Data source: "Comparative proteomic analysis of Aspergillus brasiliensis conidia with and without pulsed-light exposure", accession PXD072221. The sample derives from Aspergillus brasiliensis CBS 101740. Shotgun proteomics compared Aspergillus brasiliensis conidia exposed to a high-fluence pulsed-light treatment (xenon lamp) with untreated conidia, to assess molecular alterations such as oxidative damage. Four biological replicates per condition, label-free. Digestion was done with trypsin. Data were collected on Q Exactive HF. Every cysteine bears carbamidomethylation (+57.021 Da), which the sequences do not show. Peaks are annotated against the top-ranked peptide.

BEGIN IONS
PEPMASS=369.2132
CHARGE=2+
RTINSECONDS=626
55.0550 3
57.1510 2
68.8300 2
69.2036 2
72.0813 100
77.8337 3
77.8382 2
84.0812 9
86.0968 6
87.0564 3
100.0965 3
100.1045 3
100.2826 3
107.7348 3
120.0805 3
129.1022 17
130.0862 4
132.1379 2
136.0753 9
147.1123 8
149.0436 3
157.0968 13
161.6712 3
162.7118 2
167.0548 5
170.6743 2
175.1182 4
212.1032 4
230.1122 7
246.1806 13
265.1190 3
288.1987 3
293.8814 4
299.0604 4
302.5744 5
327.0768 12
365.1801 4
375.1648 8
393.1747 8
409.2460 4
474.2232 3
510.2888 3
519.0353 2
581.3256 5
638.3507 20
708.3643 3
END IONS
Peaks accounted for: y1 +K (147.1123), y2 +V (246.1806), y3 +Y (409.2460), y4 +T (510.2888), y5 +A (581.3256), y6 +G (638.3507), b2 +VG (157.0968), y1-NH3 (130.0862), a2 (129.1022), internal GAT-H2O (212.1032), internal GAT (230.1122), internal TY (265.1190), internal GATY (393.1747), imm(V) (72.0813), imm(K-NH3) (84.0812), imm(Y) (136.0753)
What it could be:
  VGATYVK	secure, 99%
Modified residues: none
Molecular formula: C34H56N8O10
Mass error: -0.1 ppm
Explained intensity: 68%
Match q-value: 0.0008
Precursor neutral mass: 736.412 Da
Order taken from the database: none